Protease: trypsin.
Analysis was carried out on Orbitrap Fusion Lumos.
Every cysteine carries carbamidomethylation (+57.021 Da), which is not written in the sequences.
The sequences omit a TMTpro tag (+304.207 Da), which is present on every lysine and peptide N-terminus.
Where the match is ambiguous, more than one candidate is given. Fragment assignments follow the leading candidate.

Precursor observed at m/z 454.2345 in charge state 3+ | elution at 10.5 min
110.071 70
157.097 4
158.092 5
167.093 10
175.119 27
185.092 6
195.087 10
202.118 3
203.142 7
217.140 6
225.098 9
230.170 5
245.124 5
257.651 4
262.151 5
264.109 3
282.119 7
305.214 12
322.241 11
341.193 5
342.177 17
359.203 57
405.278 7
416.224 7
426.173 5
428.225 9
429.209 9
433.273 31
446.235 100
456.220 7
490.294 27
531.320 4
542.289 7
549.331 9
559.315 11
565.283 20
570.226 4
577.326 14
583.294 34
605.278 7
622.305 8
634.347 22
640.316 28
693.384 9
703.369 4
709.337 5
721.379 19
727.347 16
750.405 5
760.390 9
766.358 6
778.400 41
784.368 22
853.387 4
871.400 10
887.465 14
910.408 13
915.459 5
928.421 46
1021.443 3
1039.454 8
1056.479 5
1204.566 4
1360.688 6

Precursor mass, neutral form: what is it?
Take the m/z, subtract 1.00728, multiply what remains by 3, and you get 1359.682 Da.

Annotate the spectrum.
175.119 y1, 262.151 y2, 359.203 y3, 446.235 y4, 583.294 y5, 640.316 y6, 727.347 y7, 784.368 y8, 871.400 y9, 928.421 y10, 433.273 b1, 490.294 b2, 577.326 b3, 634.347 b4, 721.379 b5, 778.400 b6, 915.459 b7, 158.092 y1-NH3, 245.124 y2-NH3, 341.193 y3-H2O, 342.177 y3-NH3, 428.225 y4-H2O, 429.209 y4-NH3, 565.283 y5-H2O, 622.305 y6-H2O, 709.337 y7-H2O, 766.358 y8-H2O, 853.387 y9-H2O, 910.408 y10-H2O, 559.315 b3-H2O, 703.369 b5-H2O, 760.390 b6-H2O, 405.278 a1, 549.331 a3, 693.384 a5, 750.405 a6, 887.465 a7, 1360.688 p, 157.097 internal-SP-CO, 167.093 internal-GH-CO, 185.092 internal-SP, 195.087 internal-GH, 225.098 internal-HS, 264.109 internal-SGH-H2O, 282.119 internal-SGH, 110.071 Imm-H, 305.214 intact tag

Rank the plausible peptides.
{"QGSGSGHSPSR": 0.99}

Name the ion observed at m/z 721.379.
The signal at m/z 721.379 corresponds to b5, namely the first 5 residues (QGSGS), charge 1+.

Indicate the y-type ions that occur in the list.
y1, y2, y3, y4, y5, y6, y7, y8, y9 and y10.

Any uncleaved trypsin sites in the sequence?
None present.